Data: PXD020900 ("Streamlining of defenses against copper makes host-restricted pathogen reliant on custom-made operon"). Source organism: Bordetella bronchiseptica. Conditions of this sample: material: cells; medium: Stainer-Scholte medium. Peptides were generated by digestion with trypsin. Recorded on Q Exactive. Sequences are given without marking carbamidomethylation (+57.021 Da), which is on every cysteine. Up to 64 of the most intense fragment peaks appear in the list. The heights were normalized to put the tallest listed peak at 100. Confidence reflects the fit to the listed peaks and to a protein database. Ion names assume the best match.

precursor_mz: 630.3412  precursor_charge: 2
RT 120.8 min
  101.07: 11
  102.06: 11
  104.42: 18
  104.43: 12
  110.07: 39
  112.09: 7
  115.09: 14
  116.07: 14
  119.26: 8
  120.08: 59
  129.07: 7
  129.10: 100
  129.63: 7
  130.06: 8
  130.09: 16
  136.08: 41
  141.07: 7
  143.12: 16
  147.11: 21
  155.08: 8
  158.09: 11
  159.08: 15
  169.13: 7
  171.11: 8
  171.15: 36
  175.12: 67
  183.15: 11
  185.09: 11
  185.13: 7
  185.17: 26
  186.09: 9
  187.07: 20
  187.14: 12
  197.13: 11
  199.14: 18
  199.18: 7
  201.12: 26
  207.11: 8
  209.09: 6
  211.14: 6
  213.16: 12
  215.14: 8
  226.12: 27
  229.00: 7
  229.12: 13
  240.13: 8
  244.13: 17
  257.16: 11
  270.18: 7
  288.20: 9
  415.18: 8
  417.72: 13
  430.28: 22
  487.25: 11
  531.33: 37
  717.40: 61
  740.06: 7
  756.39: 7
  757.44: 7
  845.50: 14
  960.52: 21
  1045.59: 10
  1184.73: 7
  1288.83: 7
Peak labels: 112.09: imm. R-NH3 | 158.09: y1-NH3+ | 159.08: a2+ | 175.12: y1+ | 187.07: b2+ | 257.16: y2-NH3+ | 415.18: b4+ | 430.28: y4+ | 531.33: y5+ | 717.40: y6+ | 845.50: y7+ | 960.52: y8+
Proposed sequence: ADLDKWTGVVR, confident, 99%
PTMs: none | Elemental formula: C56H90N16O17 | Mass error: +0.7 ppm | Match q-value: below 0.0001 | Measured neutral mass: 1258.668 Da | Residues the ladder does not order: A1-D2, G8-V10